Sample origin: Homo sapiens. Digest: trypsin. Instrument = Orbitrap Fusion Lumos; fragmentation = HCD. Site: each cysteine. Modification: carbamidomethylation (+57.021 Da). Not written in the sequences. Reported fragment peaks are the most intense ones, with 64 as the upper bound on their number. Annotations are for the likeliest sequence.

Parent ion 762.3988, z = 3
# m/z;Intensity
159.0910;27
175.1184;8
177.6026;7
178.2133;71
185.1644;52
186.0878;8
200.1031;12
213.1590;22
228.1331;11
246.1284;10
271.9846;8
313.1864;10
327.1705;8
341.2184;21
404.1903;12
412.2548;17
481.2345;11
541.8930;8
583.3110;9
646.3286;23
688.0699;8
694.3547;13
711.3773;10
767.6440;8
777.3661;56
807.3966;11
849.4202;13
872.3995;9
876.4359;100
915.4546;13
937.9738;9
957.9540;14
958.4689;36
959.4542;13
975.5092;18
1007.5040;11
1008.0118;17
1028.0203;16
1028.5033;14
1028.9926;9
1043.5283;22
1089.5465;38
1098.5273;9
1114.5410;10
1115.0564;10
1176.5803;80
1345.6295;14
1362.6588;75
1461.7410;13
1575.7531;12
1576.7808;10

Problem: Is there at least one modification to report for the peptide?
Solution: Yes, the peptide is modified: a diglycine remnant of ubiquitin on K16.

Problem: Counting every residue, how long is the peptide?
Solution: The peptide is 19 residues long.

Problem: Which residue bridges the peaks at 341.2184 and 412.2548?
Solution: A gap of 71.0364 fits alanine (A), residue mass 71.0371.

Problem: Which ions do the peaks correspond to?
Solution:
- y1, 175.1184
- y3, 404.1903
- y4, 646.3286
- y5, 777.3661
- y6, 876.4359
- y7, 975.5092
- y8, 1089.5465
- y9, 1176.5803
- y10, 1362.6588
- y11, 1461.7410
- y12, 1575.7531
- b2, 213.1590
- b3, 341.2184
- b4, 412.2548
- y7-NH3, 958.4689
- y10-NH3, 1345.6295
- y17-H2O++, 1028.0203
- y17-NH3++, 1028.5033
- a2, 185.1644
- internal NA, 186.0878
- internal QA, 200.1031
- internal VQ, 228.1331
- internal QAL, 313.1864
- immonium W, 159.0910

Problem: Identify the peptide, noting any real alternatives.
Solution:
- IVQALNANVWSNVVMK[GG]NDR: 0.99

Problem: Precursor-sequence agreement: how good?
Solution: Compared with the calculated m/z (762.3988), the error amounts to 0.0 ppm.

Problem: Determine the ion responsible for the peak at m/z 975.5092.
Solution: The m/z 975.5092 peak is y7, meaning the last 7 residues (VVMKNDR), charge 1+.

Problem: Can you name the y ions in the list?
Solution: y1, y3, y4, y5, y6, y7, y8, y9, y10, y11 and y12.